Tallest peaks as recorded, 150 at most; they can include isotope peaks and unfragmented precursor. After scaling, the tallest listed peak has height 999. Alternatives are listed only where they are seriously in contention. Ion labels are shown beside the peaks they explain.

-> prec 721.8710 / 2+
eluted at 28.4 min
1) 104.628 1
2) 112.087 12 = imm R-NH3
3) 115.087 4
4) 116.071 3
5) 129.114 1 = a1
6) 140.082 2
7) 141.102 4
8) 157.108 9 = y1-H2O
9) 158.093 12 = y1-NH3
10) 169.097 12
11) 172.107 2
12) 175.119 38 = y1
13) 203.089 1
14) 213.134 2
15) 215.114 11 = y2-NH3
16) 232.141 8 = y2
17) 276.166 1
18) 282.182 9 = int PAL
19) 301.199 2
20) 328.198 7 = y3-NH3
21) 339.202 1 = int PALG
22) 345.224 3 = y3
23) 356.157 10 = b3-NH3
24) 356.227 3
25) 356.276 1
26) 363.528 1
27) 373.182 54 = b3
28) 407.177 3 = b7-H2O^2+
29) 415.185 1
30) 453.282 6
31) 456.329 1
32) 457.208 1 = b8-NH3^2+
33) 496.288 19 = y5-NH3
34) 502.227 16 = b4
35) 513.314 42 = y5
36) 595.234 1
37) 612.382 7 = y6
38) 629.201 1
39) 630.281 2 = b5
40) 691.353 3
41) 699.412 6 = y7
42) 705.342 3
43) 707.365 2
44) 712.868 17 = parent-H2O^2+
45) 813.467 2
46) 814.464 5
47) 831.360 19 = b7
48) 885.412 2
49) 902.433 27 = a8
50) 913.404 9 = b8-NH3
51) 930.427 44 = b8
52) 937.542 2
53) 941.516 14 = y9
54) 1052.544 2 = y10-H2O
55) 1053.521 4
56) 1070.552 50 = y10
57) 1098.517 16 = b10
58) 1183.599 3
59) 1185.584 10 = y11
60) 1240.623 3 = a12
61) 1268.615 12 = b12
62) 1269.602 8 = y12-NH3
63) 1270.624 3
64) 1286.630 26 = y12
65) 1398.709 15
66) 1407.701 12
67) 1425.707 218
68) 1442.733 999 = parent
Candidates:
1. RTDEQNSVPALGR (prob. 0.99)
Mods: none
Mass error: +0.1 ppm
Matched intensity: 83%
Bond coverage: 11 of 12
Measured neutral mass: 1441.727 Da

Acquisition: Protease used: trypsin.